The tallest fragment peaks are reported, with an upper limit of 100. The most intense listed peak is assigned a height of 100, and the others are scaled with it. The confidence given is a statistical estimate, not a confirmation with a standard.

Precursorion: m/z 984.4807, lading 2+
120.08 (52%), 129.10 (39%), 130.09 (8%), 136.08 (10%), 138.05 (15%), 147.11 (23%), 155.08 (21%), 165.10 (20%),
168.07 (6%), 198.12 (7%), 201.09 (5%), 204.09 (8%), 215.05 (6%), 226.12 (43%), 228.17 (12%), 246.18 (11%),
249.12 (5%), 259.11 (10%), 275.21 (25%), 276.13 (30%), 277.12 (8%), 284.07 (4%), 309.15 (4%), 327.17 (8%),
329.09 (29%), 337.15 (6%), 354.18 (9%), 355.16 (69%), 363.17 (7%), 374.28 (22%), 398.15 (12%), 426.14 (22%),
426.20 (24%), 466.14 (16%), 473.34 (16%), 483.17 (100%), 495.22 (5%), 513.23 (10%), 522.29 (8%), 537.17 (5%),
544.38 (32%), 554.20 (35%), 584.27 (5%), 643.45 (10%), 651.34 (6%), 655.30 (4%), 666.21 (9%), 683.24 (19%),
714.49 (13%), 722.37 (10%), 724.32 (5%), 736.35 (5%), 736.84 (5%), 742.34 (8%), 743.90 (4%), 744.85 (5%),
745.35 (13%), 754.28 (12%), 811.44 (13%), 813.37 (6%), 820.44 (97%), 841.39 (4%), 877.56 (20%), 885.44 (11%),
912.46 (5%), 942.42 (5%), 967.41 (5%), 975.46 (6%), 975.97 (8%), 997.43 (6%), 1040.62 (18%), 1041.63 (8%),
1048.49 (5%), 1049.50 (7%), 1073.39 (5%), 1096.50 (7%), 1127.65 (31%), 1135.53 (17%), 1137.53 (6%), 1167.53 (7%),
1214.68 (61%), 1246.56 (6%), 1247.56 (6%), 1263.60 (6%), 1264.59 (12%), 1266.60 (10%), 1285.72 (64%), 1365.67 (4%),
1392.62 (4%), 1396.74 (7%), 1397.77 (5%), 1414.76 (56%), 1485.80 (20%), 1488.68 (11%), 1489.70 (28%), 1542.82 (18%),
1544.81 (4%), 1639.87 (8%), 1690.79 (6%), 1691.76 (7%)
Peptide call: C[Pyro-carbamidomethyl]ANPGAEASSYYAVAVVKK
Assignment confidence: 75%
Next best: none of these (25%)
Measured neutral mass: 1966.947 Da
Annotated peaks: y1 = 147.11 | y2 = 275.21 | y3 = 374.28 | y4 = 473.34 | y5 = 544.38 | y6 = 643.45 | y7 = 714.49 | y9 = 1040.62 | y10 = 1127.65 | y11 = 1214.68 | y12 = 1285.72 | y13 = 1414.76 | y14 = 1485.80 | y15 = 1542.82 | y16 = 1639.87 | y16++ = 820.44 | b2 = 215.05 | b3 = 329.09 | b4 = 426.14 | b5 = 483.17 | b6 = 554.20 | b7 = 683.24 | b8 = 754.28 | y1-H2O = 129.10 | y1-NH3 = 130.09 | y13-H2O = 1396.74 | y16-H2O++ = 811.44 | b5-NH3 = 466.14 | b7-NH3 = 666.21 | b11-H2O = 1073.39 | a4 = 398.15 | precursor-NH3++ = 975.97 | internal PG = 155.08 | internal AE = 201.09 | internal PGA = 226.12 | internal VK = 228.17 | internal PGAE = 355.16 | internal PGAEA = 426.20 | internal PGAEAS = 513.23 | immonium Y = 136.08

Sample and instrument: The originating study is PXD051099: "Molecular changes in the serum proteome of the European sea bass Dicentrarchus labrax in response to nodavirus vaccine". Species: Dicentrarchus labrax. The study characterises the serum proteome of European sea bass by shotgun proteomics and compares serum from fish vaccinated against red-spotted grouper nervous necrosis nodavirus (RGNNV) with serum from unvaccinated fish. Conditions of this sample: material: blood serum. Proteins were digested with trypsin. Source instrument: Orbitrap Exploris 480.